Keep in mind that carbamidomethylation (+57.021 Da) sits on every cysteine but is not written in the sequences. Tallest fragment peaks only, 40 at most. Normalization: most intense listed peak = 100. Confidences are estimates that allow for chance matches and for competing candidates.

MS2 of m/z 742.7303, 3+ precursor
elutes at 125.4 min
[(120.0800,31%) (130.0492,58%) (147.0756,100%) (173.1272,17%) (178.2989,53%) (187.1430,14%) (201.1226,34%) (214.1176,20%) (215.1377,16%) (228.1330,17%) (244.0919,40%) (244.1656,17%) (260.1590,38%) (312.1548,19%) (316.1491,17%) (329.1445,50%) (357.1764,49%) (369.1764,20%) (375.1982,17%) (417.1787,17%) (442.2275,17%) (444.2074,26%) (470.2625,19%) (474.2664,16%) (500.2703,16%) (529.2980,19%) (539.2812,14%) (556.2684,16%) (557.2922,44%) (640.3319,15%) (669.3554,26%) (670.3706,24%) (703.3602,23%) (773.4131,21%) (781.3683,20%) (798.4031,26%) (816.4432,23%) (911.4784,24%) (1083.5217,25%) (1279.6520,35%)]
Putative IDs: {"VNDINLEIGDLTLISLDQLQ": "confident"}
Error: -4.5 ppm
Bond coverage: 12 of 19
Protein: Hydrogenase maturation factor HypA (hypA, Q6M0H0)
Protein positions: 31-50
Precursor neutral mass: 2225.169 Da
Cleavage: one end was not made by the enzyme
Order taken from the database: V1-N2, G9-D10, L11-L13, S15-Q18
Assigned peaks: y1 (147.0756), y1-NH3 (130.0492), b3 (329.1445), NLE internal (357.1764), DQ internal (244.0919), y2 (260.1590), b12-H2O (1279.6520), IS internal (201.1226), b7 (798.4031), b6 (669.3554), SLDQ internal (444.2074), b10 (1083.5217), b8 (911.4784), y7 (816.4432), y6 (703.3602), b2 (214.1176), b7-NH3 (781.3683), INLE internal (470.2625), IS-CO internal (173.1272), SLD internal (316.1491), b4 (442.2275), IN internal (228.1330), LT internal (215.1377), b5 (556.2684), LT-CO internal (187.1430)

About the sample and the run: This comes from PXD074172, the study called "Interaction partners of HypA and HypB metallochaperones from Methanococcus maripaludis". The sample originates from Methanococcus maripaludis. Enzyme: trypsin. Acquisition was done on Orbitrap Fusion Lumos.